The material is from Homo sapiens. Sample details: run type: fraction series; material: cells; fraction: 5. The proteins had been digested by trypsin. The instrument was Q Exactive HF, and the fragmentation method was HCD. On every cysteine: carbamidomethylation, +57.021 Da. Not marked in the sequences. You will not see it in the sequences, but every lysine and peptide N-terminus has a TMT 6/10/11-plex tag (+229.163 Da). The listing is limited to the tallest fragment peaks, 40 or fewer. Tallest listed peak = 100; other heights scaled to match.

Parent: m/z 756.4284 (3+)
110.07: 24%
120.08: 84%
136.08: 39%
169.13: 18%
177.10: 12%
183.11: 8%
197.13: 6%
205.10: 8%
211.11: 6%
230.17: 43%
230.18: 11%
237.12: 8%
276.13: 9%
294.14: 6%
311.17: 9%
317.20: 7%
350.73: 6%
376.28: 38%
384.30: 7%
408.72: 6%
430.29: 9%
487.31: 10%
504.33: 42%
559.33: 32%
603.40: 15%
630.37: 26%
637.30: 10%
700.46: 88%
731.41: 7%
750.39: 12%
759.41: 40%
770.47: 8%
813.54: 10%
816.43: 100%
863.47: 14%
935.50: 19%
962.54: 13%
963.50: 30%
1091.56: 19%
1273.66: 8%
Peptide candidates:
1. SLEAEGFQVTYLPVQK: near certain
Elemental formula: C99[13C]8H169N21[15N]2O30; Error: +0.8 ppm; Share of listed intensity explained: 84%; Bonds covered: 13 of 15; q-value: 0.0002
Explained peaks:
* 816.43 = b6
* 700.46 = y4
* 120.08 = imm F
* 230.17 = cleaved tag
* 504.33 = y2
* 759.41 = b5
* 136.08 = imm Y
* 376.28 = y1
* 559.33 = b3
* 963.50 = b7
* 630.37 = b4
* 1091.56 = b8
* 935.50 = a7
* 169.13 = internal PV-CO
* 603.40 = y3
* 177.10 = internal GF-CO
* 487.31 = y2-NH3
* 813.54 = y5
* 276.13 = internal FQ
* 430.29 = b2
* 1273.66 = b10-H2O
* 205.10 = internal GF
* 731.41 = a5
* 317.20 = b1
* 197.13 = internal PV
* 350.73 = y4²⁺